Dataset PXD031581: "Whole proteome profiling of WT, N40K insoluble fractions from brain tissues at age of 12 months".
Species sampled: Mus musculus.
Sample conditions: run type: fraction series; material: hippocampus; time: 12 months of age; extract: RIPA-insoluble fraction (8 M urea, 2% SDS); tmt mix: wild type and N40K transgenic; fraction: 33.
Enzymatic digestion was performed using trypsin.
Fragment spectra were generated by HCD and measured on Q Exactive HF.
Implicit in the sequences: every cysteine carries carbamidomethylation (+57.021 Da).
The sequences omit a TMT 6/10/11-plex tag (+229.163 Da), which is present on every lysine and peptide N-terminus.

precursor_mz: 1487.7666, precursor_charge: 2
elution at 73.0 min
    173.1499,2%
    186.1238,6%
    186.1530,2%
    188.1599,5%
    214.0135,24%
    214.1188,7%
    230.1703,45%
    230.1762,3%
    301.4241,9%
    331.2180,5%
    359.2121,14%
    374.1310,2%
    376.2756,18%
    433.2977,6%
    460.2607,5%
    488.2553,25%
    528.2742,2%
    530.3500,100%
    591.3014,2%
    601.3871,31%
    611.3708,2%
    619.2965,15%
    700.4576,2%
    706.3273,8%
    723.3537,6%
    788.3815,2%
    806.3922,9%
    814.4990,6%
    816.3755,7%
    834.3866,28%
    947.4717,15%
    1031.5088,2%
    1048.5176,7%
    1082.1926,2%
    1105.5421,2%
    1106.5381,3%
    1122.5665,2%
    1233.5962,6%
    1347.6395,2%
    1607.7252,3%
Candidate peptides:
1. EEMSQLTGQNSGDVNVEINVAPGK, 99%
Chemical formula: C119[13C]8H210N32[15N]2O45S
Mass error: +2.3 ppm
Matched intensity: 86%
Backbone bonds with an ion: 16 of 23
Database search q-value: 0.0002
Stretches of unproven order: S11-I18
Ion assignments: y3 530.3500; tag ion 230.1703; y4 601.3871; b5 834.3866; b2 488.2553; y1 376.2756; b6 947.4717; b3 619.2965; b1 359.2121; a5 806.3922; b4 706.3273; int VN 214.1188; b7 1048.5176; b5-H2O 816.3755; y2 433.2977; int VN-CO 186.1238; b9 1233.5962; y6 814.4990; a1 331.2180; a2 460.2607; b8 isotope 1106.5381; b10 1347.6395; int NSGD 374.1310; a3 591.3014; y5 700.4576; b8 1105.5421